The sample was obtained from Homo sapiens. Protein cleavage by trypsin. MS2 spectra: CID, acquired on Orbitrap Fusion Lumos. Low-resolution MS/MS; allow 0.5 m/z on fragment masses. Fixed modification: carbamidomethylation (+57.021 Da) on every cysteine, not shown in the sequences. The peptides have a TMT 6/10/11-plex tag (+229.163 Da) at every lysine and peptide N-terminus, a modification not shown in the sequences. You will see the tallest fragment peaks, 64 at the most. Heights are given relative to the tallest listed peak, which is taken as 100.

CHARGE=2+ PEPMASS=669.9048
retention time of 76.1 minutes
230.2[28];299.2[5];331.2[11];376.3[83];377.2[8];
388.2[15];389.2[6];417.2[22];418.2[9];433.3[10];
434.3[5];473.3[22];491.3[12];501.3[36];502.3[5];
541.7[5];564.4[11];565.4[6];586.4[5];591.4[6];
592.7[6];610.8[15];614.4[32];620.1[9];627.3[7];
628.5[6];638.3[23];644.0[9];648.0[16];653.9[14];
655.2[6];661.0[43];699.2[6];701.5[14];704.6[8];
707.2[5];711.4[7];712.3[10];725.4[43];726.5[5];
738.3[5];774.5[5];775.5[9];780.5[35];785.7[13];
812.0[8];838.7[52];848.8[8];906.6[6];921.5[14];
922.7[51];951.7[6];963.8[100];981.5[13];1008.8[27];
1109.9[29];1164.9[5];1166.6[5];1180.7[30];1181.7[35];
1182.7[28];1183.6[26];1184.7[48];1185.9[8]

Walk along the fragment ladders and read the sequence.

Taking the precursor at m/z 669.9048 with its charge of 2+, we get a neutral mass of 1337.795 Da.

The y series goes from the C-terminus, and its starting value is water plus a proton (19.018):
y1 376.3: +357.3 = K(+229.16)
y2 491.3: +115.0 = D
y3 638.3: +147.0 = F
y4 725.4: +87.1 = S
y5 838.7: +113.3 = L/I
y6 951.7: +113.0 = L/I
y7 1008.8: +57.1 = G
The gap from the last y ion to the whole peptide (MH+) is 330.0, which corresponds to T with the terminal +229.16

Starting from a proton (1.007), the b series reads from the N-terminus:
b1 331.2: +330.2 = T with the terminal +229.16
b2 388.2: +57.0 = G
b3 501.3: +113.1 = L/I
b4 614.4: +113.1 = L/I
b5 701.5: +87.1 = S
b7 963.8: +262.3 = perhaps D + F, or D + M(+15.99), or M + M, or V + Y (order unknown)
Delta (MH+ - H2O - last b): 357.0 = K(+229.16)

The matched peptide reads TGILSFDK and has a calculated mass of 1337.796 Da. These steps cannot tell L from I.

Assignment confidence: very high, 99%
Fragment ions:
y1: 376.3
y2: 491.3
y3: 638.3
y4: 725.4
y5: 838.7
y6: 951.7
y7: 1008.8
b1: 331.2
b2: 388.2
b3: 501.3
b4: 614.4
b5: 701.5
b7: 963.8
a4: 586.4
a3 or y2-H2O: 473.3
precursor-H2O(2+): 661.0
y1 M+1: 377.2
b3 M+1: 502.3
y4 M+1: 726.5